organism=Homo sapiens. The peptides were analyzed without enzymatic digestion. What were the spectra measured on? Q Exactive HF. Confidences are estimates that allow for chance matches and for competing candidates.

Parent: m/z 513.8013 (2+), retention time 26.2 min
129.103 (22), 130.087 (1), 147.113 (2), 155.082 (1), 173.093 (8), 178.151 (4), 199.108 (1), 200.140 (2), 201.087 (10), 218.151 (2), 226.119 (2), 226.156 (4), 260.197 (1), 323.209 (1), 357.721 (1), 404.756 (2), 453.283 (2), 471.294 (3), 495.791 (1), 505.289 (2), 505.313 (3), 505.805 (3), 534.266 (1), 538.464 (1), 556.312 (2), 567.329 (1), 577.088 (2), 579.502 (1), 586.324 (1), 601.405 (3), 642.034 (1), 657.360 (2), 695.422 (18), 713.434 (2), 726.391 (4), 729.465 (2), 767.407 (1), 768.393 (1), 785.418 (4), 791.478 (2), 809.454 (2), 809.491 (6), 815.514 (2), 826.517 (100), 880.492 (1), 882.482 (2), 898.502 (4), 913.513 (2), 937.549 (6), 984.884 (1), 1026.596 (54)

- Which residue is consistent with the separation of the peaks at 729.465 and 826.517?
  Peak-to-peak difference 97.052; matches proline (P), residue mass 97.053.

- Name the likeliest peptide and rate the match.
  - AEPQKVNKI, near certain, 98%

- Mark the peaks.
  173.093,a2
201.087,b2
226.119,internal PQ
260.197,y2
453.283,internal PQKV
505.289,precursor-17^2
567.329,internal PQKVN
601.405,y5
695.422,internal PQKVNK
729.465,y6
767.407,b7
809.491,y7-17
826.517,y7
937.549,y8-18
1026.596,precursor

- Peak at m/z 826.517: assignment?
  Peak m/z 826.517 -> y7: the last 7 residues (PQKVNKI), charge 1+.

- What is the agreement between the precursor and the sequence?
  m/z (calc) = 513.8007; error = +1.1 ppm.